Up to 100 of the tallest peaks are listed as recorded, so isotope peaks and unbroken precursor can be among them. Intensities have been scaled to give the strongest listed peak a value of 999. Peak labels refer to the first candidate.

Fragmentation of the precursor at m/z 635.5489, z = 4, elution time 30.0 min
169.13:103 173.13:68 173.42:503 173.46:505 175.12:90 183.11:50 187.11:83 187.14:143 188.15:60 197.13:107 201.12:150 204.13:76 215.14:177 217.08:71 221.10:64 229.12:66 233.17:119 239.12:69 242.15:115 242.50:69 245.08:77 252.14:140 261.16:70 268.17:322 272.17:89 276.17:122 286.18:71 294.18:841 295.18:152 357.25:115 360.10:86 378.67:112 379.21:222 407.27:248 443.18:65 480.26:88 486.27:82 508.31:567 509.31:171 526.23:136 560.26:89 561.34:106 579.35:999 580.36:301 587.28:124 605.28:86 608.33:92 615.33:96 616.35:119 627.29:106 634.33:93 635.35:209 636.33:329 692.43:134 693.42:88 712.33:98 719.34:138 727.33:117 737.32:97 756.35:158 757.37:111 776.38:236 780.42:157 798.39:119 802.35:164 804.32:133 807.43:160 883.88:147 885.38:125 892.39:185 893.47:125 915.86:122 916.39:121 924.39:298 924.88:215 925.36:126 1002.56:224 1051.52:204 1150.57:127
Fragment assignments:
| m/z | ion |
|---|---|
| 204.13 | y3^2+ |
| 242.15 | b2 |
| 268.17 | internal IAT-H2O |
| 276.17 | y2-H2O |
| 286.18 | internal IAT |
| 294.18 | y2 |
| 295.18 | y2 13C |
| 378.67 | b6^2+ |
| 379.21 | b3 |
| 407.27 | y3 |
| 480.26 | b4 |
| 508.31 | y4 |
| 509.31 | y4 13C |
| 561.34 | y5-H2O |
| 579.35 | y5 |
| 580.36 | y5 13C |
| 627.29 | b5 |
| 692.43 | y6 |
| 756.35 | b6 |
| 802.35 | b13^2+ |
| 885.38 | b7 |
| 915.86 | b15-NH3^2+ |
| 924.39 | b15^2+ |
| 1051.52 | y9 |
Top candidate: IQHTM(ox)EENM(ox)DKVDEDIATLFK - 99%
Precursor error: +1.8 ppm | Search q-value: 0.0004

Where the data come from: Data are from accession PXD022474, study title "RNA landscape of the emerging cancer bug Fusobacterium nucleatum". Organism(s): Fusobacterium nucleatum subsp. nucleatum ATCC 23726. Sample conditions: strain: ATCC 23726. Enzymatic digestion was performed using trypsin. MS2 spectra: HCD, acquired on Orbitrap Fusion.